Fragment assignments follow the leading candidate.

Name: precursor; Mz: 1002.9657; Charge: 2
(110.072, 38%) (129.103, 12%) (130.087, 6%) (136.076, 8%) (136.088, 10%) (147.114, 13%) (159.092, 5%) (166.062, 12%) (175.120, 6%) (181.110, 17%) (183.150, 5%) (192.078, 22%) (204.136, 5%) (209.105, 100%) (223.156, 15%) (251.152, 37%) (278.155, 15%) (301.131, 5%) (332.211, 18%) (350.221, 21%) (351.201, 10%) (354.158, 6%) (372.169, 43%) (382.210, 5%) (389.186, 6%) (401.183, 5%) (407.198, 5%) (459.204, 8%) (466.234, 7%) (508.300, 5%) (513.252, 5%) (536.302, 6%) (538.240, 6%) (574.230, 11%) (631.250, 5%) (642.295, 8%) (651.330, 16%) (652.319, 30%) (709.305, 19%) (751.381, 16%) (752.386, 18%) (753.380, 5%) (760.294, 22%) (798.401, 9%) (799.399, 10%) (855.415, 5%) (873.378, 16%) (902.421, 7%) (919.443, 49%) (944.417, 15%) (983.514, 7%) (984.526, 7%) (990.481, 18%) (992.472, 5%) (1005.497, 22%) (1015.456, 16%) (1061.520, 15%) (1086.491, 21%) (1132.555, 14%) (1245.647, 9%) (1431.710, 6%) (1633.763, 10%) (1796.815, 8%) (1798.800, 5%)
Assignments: 147.114 y1; 278.155 y2; 407.198 y3; 538.240 y4; 709.305 y6; 919.443 y8; 990.481 y9; 1061.520 y10; 1132.555 y11; 1245.647 y12; 1431.710 y14; 1633.763 y16; 1796.815 y17; 209.105 b2; 372.169 b3; 459.204 b4; 574.230 b5; 631.250 b6; 760.294 b7; 873.378 b8; 944.417 b9; 1015.456 b10; 1086.491 b11; 129.103 y1-H2O; 130.087 y1-NH3; 389.186 y3-H2O; 902.421 y8-NH3; 354.158 b3-H2O; 181.110 a2; 301.131 HY internal; 382.210 PIGN internal; 513.252 PIGNM internal; 642.295 PIGNME internal; 110.072 imm(H); 136.076 imm(Y)
Putative IDs:
#1 AHYSDGELAAAPIGNMEMK	confident, 99%
Chemical formula: C85H133N23O29S2
Error: +4.4 ppm
Matched intensity: 62%
Cleavages seen: 15 of 18
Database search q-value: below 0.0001
Protein's organism: Candida albicans
Measured neutral mass: 2003.917 Da

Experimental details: Species sampled: Candida albicans. The sample: material: isolated mitochondria; extract: FASP trypsin digest. Peptides were produced with trypsin as the protease. Spectra were recorded on LTQ Orbitrap Elite using HCD fragmentation.